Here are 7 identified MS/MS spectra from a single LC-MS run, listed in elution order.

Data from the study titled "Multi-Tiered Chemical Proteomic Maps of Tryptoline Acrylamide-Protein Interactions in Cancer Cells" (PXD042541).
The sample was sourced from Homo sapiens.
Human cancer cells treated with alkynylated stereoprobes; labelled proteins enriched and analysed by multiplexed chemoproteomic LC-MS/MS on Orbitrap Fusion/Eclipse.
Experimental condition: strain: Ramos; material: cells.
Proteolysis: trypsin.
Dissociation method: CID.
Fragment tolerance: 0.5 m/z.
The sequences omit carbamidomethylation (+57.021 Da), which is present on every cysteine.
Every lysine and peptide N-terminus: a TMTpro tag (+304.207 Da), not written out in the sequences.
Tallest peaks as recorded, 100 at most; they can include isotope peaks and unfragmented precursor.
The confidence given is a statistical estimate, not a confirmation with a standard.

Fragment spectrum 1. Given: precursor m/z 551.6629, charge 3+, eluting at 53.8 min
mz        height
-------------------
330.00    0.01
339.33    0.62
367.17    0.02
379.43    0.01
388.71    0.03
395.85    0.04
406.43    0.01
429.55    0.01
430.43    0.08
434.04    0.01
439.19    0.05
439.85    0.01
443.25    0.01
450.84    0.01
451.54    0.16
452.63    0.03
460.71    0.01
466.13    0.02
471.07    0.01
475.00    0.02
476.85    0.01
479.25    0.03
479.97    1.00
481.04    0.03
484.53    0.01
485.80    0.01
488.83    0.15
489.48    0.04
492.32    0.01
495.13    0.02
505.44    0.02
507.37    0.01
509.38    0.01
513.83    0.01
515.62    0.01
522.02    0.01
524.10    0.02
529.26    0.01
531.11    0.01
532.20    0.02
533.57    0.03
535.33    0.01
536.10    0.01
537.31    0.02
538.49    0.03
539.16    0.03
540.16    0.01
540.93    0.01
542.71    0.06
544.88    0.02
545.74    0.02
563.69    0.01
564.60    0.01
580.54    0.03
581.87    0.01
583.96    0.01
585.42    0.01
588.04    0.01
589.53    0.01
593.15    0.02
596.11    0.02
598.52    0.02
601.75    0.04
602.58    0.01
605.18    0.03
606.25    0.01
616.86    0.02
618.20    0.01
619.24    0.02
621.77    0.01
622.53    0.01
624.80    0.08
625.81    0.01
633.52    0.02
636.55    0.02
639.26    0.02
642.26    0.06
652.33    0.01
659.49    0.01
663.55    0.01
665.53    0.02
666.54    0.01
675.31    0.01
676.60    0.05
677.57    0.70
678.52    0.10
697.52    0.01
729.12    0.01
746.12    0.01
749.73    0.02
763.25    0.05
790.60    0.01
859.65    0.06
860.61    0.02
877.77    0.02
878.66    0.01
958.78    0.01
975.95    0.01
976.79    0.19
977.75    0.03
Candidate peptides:
  SVGELSVPEK - 99%
Formula: C61[13C]14H127N13[15N]4O23
Intensity explained: 64%
Bonds covered: 3 of 9
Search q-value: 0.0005
Organism: Homo sapiens
Peaks accounted for: 479.97 b(7)-H2O++ or y(6)-H2O++; 677.57 y(3)+ or b(4)+; 339.33 y(3)++ or b(4)++; 976.79 y(6)+ or b(7)+; 451.54 y(1)+; 488.83 y(6)++ or b(7)++; 430.43 b(6)-H2O++; 859.65 b(6)-H2O+; 395.85 b(5)++; 452.63 y(1)+ iso1; 580.54 y(2)+; 860.61 b(6)-H2O+ iso1

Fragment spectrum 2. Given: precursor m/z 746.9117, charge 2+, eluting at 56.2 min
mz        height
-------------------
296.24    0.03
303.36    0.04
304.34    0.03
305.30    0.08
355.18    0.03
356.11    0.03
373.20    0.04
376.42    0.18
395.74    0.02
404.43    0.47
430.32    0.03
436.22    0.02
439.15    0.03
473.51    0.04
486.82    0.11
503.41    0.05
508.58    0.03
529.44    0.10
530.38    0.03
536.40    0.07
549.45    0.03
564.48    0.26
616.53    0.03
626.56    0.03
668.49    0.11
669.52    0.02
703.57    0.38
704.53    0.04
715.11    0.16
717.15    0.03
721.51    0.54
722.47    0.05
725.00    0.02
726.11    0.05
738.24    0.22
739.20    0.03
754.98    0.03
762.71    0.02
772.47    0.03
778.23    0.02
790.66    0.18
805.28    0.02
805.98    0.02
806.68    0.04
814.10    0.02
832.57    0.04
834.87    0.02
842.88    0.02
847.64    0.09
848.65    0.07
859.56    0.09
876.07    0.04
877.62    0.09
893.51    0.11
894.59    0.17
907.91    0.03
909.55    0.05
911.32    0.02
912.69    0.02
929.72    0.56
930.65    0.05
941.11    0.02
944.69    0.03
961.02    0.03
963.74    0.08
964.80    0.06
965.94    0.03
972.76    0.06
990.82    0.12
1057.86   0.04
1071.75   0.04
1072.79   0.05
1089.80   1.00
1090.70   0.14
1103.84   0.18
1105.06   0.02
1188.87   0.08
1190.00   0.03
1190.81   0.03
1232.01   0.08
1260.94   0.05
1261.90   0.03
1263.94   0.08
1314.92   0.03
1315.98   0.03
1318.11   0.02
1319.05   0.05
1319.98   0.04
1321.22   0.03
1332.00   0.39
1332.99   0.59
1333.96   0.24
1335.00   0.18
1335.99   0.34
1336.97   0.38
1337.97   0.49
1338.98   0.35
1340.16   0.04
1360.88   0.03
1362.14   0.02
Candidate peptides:
  VCPESLLQSR - 99%
Formula: C57[13C]7H110N16[15N]2O20S
Intensity explained: 39%
Bonds covered: 7 of 9
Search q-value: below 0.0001
Organism: Homo sapiens
Peaks accounted for: 1089.80 y(9)+; 929.72 y(8)+; 404.43 b(1)+; 703.57 y(6)+; 564.48 b(2)+; 738.24 parent-H2O++; 376.42 a(1)+; 1103.84 b(7)+; 790.66 b(4)+; 1090.70 y(9)+ iso1; 990.82 b(6)+; 877.62 b(5)+; 859.56 b(5)-H2O+; 972.76 b(6)-H2O+; 503.41 y(4)+; 930.65 y(8)+ iso1; 1072.79 y(9)-NH3+; 1071.75 y(9)-H2O+; 704.53 y(6)+ iso1; 832.57 y(7)+; 616.53 y(5)+; 912.69 y(8)-NH3+

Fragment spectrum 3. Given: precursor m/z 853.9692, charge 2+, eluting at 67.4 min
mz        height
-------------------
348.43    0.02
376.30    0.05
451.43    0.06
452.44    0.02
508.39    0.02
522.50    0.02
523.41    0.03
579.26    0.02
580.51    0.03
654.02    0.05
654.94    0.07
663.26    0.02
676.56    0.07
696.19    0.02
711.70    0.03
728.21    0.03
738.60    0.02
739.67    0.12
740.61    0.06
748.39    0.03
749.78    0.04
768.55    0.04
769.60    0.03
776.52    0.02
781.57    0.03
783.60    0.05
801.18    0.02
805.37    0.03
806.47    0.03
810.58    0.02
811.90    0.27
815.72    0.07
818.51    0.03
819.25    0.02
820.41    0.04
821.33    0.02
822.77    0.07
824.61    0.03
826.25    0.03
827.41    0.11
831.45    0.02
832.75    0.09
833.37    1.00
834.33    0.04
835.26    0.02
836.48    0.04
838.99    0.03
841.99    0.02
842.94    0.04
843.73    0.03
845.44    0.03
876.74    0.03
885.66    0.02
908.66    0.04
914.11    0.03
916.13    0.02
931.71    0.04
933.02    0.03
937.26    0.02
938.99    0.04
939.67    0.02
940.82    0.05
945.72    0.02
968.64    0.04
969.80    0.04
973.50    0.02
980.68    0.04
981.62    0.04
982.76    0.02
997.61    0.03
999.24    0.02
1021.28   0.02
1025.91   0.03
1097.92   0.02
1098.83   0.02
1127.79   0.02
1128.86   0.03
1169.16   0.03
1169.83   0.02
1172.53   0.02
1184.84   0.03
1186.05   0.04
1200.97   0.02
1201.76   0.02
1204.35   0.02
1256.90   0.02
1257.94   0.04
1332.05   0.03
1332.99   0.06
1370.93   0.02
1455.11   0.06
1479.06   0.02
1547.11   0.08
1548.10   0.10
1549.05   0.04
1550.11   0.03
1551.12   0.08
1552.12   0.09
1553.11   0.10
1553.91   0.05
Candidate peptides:
  AFSEISGMEK - 90%
Formula: C63[13C]14H125N13[15N]4O23S
Intensity explained: 9%
Bonds covered: 6 of 9
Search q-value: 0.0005
Organism: Homo sapiens
Peaks accounted for: 739.67 b(4)+; 740.61 b(4)+ iso1; 451.43 y(1)+; 376.30 b(1)+; 768.55 y(4)+; 523.41 b(2)+; 580.51 y(2)+; 1184.84 y(8)+; 939.67 b(6)+; 452.44 y(1)+ iso1

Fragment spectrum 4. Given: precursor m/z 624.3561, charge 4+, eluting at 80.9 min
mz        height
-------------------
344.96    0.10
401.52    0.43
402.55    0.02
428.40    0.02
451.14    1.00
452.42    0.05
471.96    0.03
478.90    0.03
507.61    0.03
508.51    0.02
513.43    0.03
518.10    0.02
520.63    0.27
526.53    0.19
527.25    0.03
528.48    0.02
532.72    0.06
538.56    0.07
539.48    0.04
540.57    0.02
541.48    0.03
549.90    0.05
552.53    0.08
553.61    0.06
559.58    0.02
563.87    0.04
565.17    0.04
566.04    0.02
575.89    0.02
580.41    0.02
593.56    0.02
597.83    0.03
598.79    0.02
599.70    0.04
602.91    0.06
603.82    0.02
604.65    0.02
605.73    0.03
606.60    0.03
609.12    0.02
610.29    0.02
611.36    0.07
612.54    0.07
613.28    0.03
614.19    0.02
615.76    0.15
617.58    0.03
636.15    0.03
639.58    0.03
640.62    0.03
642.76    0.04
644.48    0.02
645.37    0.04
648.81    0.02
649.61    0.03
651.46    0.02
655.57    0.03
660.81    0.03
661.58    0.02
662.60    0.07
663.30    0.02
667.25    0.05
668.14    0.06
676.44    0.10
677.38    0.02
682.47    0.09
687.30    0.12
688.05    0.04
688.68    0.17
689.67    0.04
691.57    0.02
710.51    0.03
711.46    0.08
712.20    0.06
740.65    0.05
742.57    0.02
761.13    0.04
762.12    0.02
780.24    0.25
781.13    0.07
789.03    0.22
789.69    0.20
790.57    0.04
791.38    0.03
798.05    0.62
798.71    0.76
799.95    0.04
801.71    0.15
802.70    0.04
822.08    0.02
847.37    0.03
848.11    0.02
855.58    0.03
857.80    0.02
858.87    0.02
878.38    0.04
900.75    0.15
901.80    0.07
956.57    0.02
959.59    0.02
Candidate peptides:
  LGAAALVPEAQDSQVTSTK - 99%
Formula: C96[13C]14H186N24[15N]4O36
Intensity explained: 40%
Bonds covered: 6 of 18
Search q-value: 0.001
Organism: Homo sapiens
Peaks accounted for: 451.14 b(7)++ or y(1)+; 798.05 y(12)++; 401.52 b(6)++; 789.03 y(12)-H2O++; 688.68 b(5)+; 801.71 b(6)+; 900.75 b(7)+; 344.96 b(5)++; 552.53 y(2)+; 901.80 b(7)+ iso1; 802.70 b(6)+ iso1; 689.67 b(5)+ iso1; 639.58 y(3)+; 617.58 b(4)+

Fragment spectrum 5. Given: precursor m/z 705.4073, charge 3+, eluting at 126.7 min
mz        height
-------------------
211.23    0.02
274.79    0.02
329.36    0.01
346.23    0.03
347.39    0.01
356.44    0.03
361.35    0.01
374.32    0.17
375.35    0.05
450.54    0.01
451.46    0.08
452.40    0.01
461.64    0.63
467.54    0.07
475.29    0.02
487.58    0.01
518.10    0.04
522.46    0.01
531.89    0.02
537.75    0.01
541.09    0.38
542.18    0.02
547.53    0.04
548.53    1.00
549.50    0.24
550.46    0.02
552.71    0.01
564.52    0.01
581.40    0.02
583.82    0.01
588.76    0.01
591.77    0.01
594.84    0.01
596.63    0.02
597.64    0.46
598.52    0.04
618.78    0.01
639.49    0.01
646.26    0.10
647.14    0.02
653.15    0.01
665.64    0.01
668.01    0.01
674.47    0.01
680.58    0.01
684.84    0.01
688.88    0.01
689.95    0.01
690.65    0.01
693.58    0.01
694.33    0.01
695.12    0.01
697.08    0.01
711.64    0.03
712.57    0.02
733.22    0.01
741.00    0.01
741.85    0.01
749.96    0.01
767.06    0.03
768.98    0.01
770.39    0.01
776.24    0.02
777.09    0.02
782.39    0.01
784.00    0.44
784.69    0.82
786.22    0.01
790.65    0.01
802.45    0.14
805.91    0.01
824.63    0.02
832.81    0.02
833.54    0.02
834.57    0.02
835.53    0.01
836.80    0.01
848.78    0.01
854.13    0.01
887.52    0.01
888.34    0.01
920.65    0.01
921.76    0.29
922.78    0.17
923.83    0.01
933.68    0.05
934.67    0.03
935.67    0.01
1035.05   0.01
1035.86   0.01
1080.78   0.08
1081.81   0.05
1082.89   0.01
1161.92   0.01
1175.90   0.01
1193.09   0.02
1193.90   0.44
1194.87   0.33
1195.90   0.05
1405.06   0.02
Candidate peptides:
  AVEDDVFIPLYPK - 99%
Formula: C88[13C]14H158N16[15N]4O27
Intensity explained: 70%
Bonds covered: 8 of 12
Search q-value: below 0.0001
Organism: Homo sapiens
Peaks accounted for: 548.53 y(2)+; 461.64 y(5)++; 597.64 b(8)++; 784.00 b(11)++; 1193.90 b(8)+; 541.09 b(7)++; 1194.87 b(8)+ iso1; 921.76 y(5)+; 549.50 y(2)+ iso1; 922.78 y(5)+ iso1; 646.26 b(9)++; 1080.78 b(7)+; 451.46 y(1)+; 467.54 b(6)++; 933.68 b(6)+; 1081.81 b(7)+ iso1; 518.10 y(6)++; 356.44 y(3)++; 711.64 y(3)+; 934.67 b(6)+ iso1; 834.57 b(5)+; 274.79 y(2)++; 452.40 y(1)+ iso1; 835.53 b(5)+ iso1

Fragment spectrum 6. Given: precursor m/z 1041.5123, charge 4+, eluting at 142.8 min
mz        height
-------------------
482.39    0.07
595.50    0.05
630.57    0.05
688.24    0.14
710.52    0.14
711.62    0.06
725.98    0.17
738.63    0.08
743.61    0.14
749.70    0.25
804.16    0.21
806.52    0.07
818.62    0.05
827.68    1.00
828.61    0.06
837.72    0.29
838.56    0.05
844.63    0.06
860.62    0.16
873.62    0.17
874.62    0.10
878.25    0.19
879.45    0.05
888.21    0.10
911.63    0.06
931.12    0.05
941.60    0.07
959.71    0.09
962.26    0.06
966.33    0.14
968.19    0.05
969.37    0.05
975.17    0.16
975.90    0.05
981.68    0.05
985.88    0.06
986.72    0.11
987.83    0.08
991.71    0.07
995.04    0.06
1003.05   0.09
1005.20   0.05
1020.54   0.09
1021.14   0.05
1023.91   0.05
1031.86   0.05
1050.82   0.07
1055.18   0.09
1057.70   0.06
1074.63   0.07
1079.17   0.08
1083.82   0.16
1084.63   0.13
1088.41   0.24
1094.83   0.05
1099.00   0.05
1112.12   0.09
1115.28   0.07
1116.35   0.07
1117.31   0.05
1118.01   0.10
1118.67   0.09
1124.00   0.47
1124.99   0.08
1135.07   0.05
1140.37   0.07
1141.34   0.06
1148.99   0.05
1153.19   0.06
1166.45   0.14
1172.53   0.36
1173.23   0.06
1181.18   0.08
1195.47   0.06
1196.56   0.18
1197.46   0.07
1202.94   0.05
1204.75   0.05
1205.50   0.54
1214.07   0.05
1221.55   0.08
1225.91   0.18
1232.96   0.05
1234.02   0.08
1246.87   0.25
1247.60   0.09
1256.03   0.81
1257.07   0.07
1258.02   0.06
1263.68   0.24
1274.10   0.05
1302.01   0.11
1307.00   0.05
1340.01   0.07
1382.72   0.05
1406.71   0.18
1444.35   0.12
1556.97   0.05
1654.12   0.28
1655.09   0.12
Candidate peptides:
  HGIGLSTSSDSEMITQLLAYTPPQEQDDTPDWVAR - 99%
Formula: C174[13C]7H281N45[15N]2O63S
Intensity explained: 40%
Bonds covered: 12 of 34
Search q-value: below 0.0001
Organism: Homo sapiens
Peaks accounted for: 827.68 y(14)++; 1256.03 b(21)++; 1205.50 b(20)++; 1124.00 b(19)++; 1172.53 y(20)++; 1246.87 b(21)-H2O++; 1088.41 b(18)++; 804.16 b(13)++; 878.25 y(15)++; 975.17 b(16)++; 860.62 b(14)++; 743.61 y(6)+; 959.71 y(16)++ or y(8)+; 738.63 b(12)++; 1074.63 y(9)+; 1057.70 b(8)+; 995.04 y(17)++

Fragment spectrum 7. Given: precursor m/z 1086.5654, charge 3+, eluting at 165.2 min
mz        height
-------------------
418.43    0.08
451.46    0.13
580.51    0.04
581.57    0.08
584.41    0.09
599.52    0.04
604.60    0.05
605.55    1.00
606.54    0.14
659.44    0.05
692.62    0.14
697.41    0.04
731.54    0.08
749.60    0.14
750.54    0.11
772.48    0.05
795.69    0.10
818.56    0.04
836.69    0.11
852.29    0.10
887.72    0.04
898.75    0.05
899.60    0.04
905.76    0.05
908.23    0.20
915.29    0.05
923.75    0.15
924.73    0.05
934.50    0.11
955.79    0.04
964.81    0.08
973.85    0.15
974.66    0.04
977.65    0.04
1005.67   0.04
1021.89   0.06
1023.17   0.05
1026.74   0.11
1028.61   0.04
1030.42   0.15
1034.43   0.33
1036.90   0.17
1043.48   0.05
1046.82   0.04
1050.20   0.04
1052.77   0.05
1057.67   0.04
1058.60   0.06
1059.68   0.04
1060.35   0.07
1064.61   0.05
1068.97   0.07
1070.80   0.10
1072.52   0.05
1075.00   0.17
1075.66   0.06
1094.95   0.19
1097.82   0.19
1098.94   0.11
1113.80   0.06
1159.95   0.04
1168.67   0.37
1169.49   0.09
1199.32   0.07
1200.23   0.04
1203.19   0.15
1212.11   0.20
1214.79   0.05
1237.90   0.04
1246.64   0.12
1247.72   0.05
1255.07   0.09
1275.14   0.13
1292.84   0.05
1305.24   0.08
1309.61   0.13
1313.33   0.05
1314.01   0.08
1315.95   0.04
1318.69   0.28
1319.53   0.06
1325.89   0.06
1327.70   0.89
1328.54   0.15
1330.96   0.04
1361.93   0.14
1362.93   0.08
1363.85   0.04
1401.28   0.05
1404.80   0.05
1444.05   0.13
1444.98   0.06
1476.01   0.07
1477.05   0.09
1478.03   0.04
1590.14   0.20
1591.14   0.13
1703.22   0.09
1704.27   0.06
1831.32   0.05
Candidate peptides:
  LYTTDQSTFDILQDLEFSSGSPGK - 99%
Formula: C133[13C]14H227N29[15N]4O49
Intensity explained: 33%
Bonds covered: 18 of 23
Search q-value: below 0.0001
Organism: Homo sapiens
Peaks accounted for: 605.55 y(3)+; 1094.95 b(16)++; 1030.42 b(15)++; 973.85 b(14)++; 923.75 y(7)+; 692.62 y(4)+; 606.54 y(3)+ iso1; 1361.93 b(9)+; 749.60 y(5)+; 451.46 y(1)+; 1026.74 b(6)+; 836.69 y(6)+; 852.29 b(12)++; 1070.80 y(8)+; 795.69 b(11)++; 418.43 b(1)+; 731.54 y(5)-H2O+; 581.57 b(2)+; 1362.93 b(9)+ iso1; 1113.80 b(7)+; 1214.79 b(8)+; 1052.77 y(8)-H2O+; 905.76 y(7)-H2O+; 924.73 y(7)+ iso1; 898.75 b(5)+; 818.56 y(6)-H2O+